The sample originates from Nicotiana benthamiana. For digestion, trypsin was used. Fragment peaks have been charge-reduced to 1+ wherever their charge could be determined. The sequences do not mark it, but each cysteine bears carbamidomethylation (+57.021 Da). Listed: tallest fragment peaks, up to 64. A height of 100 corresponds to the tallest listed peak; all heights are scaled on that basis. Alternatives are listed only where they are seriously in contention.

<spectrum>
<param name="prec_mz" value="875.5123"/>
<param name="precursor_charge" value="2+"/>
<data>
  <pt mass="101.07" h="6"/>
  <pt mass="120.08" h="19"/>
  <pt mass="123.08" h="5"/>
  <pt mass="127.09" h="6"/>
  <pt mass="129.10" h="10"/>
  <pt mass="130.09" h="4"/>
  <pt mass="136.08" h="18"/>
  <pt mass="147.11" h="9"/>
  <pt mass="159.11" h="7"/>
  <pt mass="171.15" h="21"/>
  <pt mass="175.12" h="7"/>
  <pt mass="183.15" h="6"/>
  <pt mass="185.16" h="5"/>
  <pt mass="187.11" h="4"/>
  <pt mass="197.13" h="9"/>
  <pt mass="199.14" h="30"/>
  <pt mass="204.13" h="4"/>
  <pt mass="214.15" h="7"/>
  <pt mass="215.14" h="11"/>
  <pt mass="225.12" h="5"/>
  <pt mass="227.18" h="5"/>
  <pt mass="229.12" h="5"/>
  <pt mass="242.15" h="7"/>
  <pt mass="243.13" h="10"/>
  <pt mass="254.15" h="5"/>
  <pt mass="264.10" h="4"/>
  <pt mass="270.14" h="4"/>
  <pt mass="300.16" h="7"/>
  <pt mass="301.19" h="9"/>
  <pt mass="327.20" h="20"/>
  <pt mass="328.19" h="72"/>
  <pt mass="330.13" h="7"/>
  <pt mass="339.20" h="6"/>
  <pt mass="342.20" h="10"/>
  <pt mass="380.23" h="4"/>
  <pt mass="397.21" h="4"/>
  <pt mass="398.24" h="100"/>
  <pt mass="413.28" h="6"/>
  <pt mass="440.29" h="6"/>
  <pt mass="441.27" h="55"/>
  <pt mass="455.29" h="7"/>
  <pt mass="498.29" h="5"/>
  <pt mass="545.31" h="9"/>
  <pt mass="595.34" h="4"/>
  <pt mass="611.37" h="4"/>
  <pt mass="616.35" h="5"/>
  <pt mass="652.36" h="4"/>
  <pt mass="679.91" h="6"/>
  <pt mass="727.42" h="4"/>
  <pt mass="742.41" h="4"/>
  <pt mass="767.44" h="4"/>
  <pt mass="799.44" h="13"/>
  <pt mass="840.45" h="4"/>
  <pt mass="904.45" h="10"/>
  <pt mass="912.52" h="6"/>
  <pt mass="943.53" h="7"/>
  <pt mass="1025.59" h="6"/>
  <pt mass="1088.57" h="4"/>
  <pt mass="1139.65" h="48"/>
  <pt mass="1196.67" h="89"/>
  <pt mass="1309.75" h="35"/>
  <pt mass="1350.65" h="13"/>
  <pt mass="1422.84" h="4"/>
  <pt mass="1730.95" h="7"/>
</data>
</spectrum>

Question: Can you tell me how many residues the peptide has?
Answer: Residues: 17.

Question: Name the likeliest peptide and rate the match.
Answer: VVQ(deam)IIGPVLDVAFPPGK [secure]

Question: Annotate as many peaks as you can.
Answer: {"F immonium": 120.08, "y1-H2O": 129.10, "y1-NH3": 130.09, "y1": 147.11, "a2": 171.15, "y2-NH3": 187.11, "PV internal": 197.13, "b2": 199.14, "y2": 204.13, "Q(deam)I-CO internal": 215.14, "II internal": 227.18, "VQ(deam) internal": 229.12, "Q(deam)I internal": 243.13, "GPV internal": 254.15, "y3": 301.19, "b3": 328.19, "VQ(deam)I internal": 342.20, "y4-H2O": 380.23, "y4": 398.24, "a4": 413.28, "b4": 441.27, "VQ(deam)II internal": 455.29, "y5": 545.31, "PVLDVA internal": 595.34, "b6": 611.37, "y6": 616.35, "y15-H2O++": 767.44, "y9": 943.53, "y11": 1139.65, "y12": 1196.67, "y13": 1309.75, "y14": 1422.84}

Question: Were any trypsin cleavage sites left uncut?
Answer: No missed cleavages.

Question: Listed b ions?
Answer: b2, b3, b4 and b6.